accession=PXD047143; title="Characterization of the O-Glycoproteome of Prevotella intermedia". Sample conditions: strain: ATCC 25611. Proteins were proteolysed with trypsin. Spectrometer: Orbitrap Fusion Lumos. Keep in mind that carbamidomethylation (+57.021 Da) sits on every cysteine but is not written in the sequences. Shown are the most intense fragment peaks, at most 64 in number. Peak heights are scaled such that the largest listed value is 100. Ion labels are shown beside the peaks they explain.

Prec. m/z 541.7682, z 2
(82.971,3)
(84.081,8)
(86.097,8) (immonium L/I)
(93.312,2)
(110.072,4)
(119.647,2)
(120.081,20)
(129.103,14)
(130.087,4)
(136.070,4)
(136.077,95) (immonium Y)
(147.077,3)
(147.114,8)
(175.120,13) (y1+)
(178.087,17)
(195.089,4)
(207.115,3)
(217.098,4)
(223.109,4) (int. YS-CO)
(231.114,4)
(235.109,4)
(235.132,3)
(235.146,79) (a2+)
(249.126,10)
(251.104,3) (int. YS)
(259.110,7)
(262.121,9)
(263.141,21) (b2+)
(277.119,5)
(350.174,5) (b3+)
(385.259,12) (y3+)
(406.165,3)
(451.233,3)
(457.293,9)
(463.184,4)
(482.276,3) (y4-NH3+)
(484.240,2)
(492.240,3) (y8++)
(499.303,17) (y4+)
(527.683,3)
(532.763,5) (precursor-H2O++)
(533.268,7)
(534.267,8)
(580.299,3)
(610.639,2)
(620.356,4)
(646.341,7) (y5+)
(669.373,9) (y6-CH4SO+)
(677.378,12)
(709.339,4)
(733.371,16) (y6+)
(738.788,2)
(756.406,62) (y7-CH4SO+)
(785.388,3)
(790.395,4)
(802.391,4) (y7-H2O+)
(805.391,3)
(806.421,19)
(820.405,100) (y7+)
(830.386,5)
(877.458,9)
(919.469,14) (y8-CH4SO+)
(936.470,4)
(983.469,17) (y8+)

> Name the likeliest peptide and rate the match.
VYSSM[Oxidation]NPLR, 0.99

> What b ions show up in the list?
b2 and b3.

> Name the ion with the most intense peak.
The m/z 820.405 peak is y7+, meaning the last 7 residues (SSMNPLR), charge 1+.